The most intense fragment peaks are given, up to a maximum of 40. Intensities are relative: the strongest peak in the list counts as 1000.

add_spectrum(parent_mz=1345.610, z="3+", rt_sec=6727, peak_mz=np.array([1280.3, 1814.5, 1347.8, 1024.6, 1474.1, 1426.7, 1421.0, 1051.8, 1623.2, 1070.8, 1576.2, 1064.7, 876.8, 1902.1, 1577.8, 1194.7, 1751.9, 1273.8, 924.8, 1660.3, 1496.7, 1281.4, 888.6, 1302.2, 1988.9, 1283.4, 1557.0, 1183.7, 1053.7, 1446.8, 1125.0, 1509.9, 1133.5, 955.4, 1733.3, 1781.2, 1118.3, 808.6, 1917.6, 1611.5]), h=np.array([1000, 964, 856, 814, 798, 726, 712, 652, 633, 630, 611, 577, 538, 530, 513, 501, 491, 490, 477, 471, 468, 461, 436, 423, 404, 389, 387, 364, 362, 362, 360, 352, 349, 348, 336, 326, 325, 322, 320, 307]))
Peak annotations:
mz,ion
808.6,y6
1024.6,y17^2+
1183.7,y9
1194.7,b10
1283.4,y22^2+
1347.8,y23^2+
1421.0,y24^2+
1426.7,b25^2+
1557.0,b27^2+
1576.2,y26^2+
Possible peptides:
  NYEPPPGEFYFEVDDTSPVVQ(deam)DDPLLFDYNVEQR	low, 55%
  other	low, 45%
Neutral mass: 4033.808 Da

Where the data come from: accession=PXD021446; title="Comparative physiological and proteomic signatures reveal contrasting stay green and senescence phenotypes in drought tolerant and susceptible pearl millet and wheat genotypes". The study covers Triticum aestivum and [Pennisetum] glaucum subsp. monodii. Recorded for this sample: extract: total protein, SDS-PAGE pre-fractionated, in-gel tryptic digest. Digestion enzyme: trypsin. Note that the data were acquired on LTQ Orbitrap Elite with CID fragmentation. MS2 resolution: low (0.5 m/z tolerance).